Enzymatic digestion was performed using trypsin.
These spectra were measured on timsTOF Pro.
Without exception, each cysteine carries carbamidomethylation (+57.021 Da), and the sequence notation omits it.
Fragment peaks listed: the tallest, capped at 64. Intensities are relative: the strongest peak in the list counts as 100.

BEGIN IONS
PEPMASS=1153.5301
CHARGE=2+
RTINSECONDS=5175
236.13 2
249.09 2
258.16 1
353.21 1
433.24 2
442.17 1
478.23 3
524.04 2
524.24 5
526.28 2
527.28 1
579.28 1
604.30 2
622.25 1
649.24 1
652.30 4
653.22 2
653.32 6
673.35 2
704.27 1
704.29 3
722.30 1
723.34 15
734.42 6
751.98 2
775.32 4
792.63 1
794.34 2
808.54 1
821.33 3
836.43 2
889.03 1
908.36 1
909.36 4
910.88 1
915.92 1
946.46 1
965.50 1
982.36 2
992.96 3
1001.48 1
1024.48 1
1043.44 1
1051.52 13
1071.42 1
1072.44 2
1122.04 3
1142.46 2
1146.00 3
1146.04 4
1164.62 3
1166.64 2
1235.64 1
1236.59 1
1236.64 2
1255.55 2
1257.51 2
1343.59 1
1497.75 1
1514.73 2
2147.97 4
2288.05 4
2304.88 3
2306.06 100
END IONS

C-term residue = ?
R, that is, arginine.

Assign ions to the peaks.
524.24 → y4
652.30 → y5
723.34 → y6
836.43 → y7
1051.52 → y9
1164.62 → y10
1235.64 → y11
992.96 → y18 2+
2147.97 → y19
478.23 → b5
722.30 → b7
908.36 → b9
1071.42 → b10
1142.46 → b11
1255.55 → b12
258.16 → y2-CH4SO
946.46 → y8-H2O
704.29 → b7-H2O
775.32 → b8-H2O
1043.44 → a10
2306.06 → prec

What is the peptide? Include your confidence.
- ASYGVEDADYAISQLAQTTM(ox)R (prob. 99%)